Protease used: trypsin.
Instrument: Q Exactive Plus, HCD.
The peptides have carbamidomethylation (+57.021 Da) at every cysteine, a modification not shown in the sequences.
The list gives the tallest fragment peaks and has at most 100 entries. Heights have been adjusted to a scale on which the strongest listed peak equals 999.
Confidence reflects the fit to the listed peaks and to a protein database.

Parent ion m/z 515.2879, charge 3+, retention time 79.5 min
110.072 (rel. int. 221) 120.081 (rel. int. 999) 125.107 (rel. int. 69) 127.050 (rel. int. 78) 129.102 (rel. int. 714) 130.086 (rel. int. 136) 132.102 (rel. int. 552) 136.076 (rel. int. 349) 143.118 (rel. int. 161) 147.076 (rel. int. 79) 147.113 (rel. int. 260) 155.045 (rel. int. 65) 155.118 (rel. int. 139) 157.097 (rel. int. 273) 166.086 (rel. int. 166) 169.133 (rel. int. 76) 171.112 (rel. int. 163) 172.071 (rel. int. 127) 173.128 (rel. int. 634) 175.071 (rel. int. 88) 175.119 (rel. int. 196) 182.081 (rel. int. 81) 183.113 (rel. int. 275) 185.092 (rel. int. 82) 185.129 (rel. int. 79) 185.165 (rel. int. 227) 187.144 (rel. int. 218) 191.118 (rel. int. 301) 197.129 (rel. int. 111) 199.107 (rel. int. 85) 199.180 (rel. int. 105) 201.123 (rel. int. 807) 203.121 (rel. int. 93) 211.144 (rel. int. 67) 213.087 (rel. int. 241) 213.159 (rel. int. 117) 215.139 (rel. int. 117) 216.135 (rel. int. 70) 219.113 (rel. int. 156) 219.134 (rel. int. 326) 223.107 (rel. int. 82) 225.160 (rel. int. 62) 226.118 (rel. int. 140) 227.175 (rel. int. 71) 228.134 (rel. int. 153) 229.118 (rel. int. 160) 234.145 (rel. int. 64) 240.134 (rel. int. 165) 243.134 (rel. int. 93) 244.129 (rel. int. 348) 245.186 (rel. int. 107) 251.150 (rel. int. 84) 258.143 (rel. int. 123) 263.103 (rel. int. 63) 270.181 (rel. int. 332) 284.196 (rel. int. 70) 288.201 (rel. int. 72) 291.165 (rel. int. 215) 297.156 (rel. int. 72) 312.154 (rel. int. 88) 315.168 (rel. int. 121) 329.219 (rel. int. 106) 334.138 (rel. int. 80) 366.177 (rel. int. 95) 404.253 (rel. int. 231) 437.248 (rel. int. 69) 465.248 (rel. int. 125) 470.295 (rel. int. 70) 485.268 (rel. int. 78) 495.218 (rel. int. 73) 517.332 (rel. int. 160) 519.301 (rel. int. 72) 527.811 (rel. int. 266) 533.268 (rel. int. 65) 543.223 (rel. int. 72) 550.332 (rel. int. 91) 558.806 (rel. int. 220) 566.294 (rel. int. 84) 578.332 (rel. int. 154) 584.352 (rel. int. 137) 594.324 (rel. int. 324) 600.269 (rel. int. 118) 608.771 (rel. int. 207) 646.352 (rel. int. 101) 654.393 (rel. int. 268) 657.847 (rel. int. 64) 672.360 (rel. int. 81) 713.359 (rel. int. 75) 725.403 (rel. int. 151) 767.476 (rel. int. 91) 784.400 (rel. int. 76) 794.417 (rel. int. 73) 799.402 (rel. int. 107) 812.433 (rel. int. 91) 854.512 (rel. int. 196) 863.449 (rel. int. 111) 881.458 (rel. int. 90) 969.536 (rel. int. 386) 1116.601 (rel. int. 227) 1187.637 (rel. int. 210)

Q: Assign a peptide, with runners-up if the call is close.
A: LSGVAFDSLHILGSK
Confidence: 99%
Other possibilities: nothing close

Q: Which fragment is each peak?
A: 110.072 = Imm-H; 120.081 = Imm-F; 129.102 = y1-H2O; 130.086 = y1-NH3; 147.113 = y1; 173.128 = a2; 183.113 = b2-H2O; 201.123 = b2; 216.135 = y2-H2O; 226.118 = internal-SGV-H2O; 228.134 = internal-GVA; 234.145 = y2; 240.134 = b3-H2O; 244.129 = internal-SGV; 258.143 = b3; 284.196 = internal-ILG; 291.165 = y3; 315.168 = internal-SGVA; 334.138 = internal-AFD; 404.253 = y4; 485.268 = y9^2+; 517.332 = y5; 558.806 = y10^2+; 594.324 = y11^2+; 654.393 = y6; 672.360 = y13^2+; 767.476 = y7; 854.512 = y8; 969.536 = y9; 1116.601 = y10; 1187.637 = y11